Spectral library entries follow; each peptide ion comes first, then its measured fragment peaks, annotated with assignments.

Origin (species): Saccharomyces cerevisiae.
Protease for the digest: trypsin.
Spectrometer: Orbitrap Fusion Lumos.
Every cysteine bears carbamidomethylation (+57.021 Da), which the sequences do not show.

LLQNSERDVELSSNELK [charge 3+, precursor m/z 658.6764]
129.102 11 y1-H2O
130.086 7 y1-NH3
147.113 16 y1
199.181 88 a2
202.082 4 internal-NS
226.082 5 internal-NE-H2O
227.176 22 b2
242.150 7 internal-LQ
244.093 5 internal-NE
260.197 27 y2
331.125 6 internal-NSE
355.234 5 b3
371.229 7 y3-H2O
389.240 5 y3
418.157 7 internal-SSNE
478.744 4 b8²⁺
503.283 7 y4
531.241 6
577.284 12
590.315 18 y5
645.339 4 y11²⁺
671.307 4
677.347 46 y6
680.804 3
709.862 5 y12²⁺
713.286 7
730.313 10
735.828 6
736.324 8
744.825 4
745.329 4
753.377 20 y13²⁺
790.432 29 y7
801.388 9 y14-H2O²⁺
801.887 14 y14-NH3²⁺
810.399 61 y14²⁺
812.351 8
829.381 7
830.367 10
856.912 9
857.411 11
865.423 21 y15-H2O²⁺
865.918 62 y15-NH3²⁺
874.428 100 y15²⁺
901.464 4 y8-H2O
913.461 3
913.951 5
919.475 20 y8
922.466 5
930.971 30 y16²⁺
941.397 16
943.460 6
956.482 11 b8
958.420 15
1018.543 4 y9
1054.482 6
1071.508 13
1158.538 4
1184.593 13 b10
1360.606 8
1471.636 4
1488.659 7
1601.744 4
1602.747 5
Match confidence: 0.99

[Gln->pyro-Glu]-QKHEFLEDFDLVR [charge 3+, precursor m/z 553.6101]
120.081 33 immonium F
175.119 14 y1
201.123 3
227.066 4 internal-ED-H2O
233.165 3
235.108 12 internal-DF-CO
243.134 4 internal-LE
245.077 4 internal-ED
257.161 3 y2-NH3
263.103 6 internal-DF
267.109 3 internal-HE
274.187 18 y2
287.653 3
313.158 7
325.187 8 y5²⁺
327.155 4 b5²⁺
347.189 9
359.183 6 b3-H2O
360.695 4
361.186 8
368.674 10
369.700 48
377.193 3 b3
378.129 4 internal-DFD
382.672 3
383.698 8 b6²⁺
387.271 46 y3
391.678 3
434.221 7
445.255 3
448.219 8 b7²⁺
489.163 3
496.728 5 b8-H2O²⁺
502.299 100 y4
505.733 25 b8²⁺
506.235 29 b4
547.608 6 prec-H2O³⁺
556.760 3
565.270 4
574.299 8
579.268 3 b9²⁺
617.268 6
619.320 6
625.310 7 a5
635.288 5 b5-H2O
636.781 7 b10²⁺
649.367 68 y5
653.305 32 b5
736.342 3
737.328 5
738.395 6 a6
746.386 4 y6-H2O
748.375 5 b6-H2O
764.396 96 y6
766.392 36 b6
768.329 3
782.348 9
796.493 3
875.427 20 y7-H2O
893.437 47 y7
989.516 3
992.448 5 b8-H2O
1006.522 4 y8
1010.459 24 b8
Match confidence: 0.99

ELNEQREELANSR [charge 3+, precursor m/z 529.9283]
110.071 3
129.102 24
136.075 3
147.144 3
147.155 4
171.149 10
175.119 5 y1
197.128 27
199.144 5
203.120 3
215.139 31 a2
225.123 8 b2-H2O
226.082 3 internal-NE-H2O
243.134 5 b2
244.093 5 internal-NE
251.149 3
262.150 3 y2
274.187 4
339.166 13 b3-H2O
359.168 3 y3-NH3
376.193 14 y3
437.212 5
447.231 37 y4
468.209 4 b4-H2O
479.782 3
487.754 15 y8²⁺
542.779 9 y9-H2O²⁺
543.279 10 y9-H2O²⁺ iso1
543.772 4
551.783 31 y9²⁺
560.315 22 y5
598.789 4
607.300 11 y10-H2O²⁺
616.305 32 y10²⁺
621.297 7
644.312 3
655.314 3
655.810 6
662.305 3
664.322 5 y11-H2O²⁺
664.815 13 y11-NH3²⁺
669.806 5
673.326 100 y11²⁺
678.811 13
683.832 6
689.357 7 y6
694.837 4
715.273 4
729.868 7 y12²⁺
732.299 10
735.353 9
737.350 3
745.351 3
752.366 4 b6-H2O
809.348 3
818.401 5 y7
827.520 6
833.420 5
843.369 5
860.393 6
881.408 4 b7-H2O
955.545 4
993.426 5
1010.453 13 b8-H2O
Match confidence: 0.99